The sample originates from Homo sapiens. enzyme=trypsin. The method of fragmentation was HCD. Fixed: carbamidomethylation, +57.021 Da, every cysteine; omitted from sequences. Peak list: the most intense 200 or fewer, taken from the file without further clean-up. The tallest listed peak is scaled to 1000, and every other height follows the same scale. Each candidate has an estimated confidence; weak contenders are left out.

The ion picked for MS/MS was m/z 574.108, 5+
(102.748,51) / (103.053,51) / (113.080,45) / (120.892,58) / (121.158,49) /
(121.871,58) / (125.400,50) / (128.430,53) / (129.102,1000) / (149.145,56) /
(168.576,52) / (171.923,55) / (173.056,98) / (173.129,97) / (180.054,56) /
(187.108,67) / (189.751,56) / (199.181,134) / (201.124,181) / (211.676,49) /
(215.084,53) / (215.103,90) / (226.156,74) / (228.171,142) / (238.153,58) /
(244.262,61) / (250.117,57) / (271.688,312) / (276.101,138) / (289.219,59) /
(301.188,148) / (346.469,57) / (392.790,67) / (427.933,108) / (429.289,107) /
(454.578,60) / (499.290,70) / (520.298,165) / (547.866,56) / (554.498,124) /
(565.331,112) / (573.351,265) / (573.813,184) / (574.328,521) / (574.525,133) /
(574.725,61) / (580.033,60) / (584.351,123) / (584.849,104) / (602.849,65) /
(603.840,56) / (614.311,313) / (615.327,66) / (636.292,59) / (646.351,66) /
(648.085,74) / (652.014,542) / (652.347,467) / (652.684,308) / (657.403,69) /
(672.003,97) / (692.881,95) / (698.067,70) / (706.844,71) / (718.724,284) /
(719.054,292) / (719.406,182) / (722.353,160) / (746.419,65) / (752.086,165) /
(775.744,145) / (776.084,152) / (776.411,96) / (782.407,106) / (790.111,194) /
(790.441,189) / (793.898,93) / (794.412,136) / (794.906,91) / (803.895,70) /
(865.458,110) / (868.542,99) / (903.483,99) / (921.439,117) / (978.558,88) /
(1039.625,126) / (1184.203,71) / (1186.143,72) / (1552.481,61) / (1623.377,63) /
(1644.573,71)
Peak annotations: 301.188 y3 +GPK; 429.289 y4 +K; 271.688 y5²⁺ +I; 657.403 y6 +D; 520.298 y10²⁺; 584.351 y11²⁺ +K; 652.014 y18³⁺; 718.724 y20³⁺ +SL; 228.171 b2 +VK; 499.290 b5 +GDV; 614.311 b6 +D; 793.898 b15²⁺; 775.744 b22³⁺; 129.102 y1-H2O; 226.156 y2-H2O; 782.407 b8-H2O; 584.849 y11²⁺+i; 652.347 y18³⁺+i; 652.684 y18³⁺+2i; 719.054 y20³⁺+i; 776.084 b22³⁺+i
Ranking:
1) VKGDVDVSLPKM[Oxidation]EGDLKGPEVDIKGPK (prob. 90%)
Modified residues: oxidation on M12
Formula: C125H212N32O42S
Matched intensity: 43%
Source protein: Neuroblast differentiation-associated protein AHNAK (AHNAK, Q09666)
Location: 3759-3785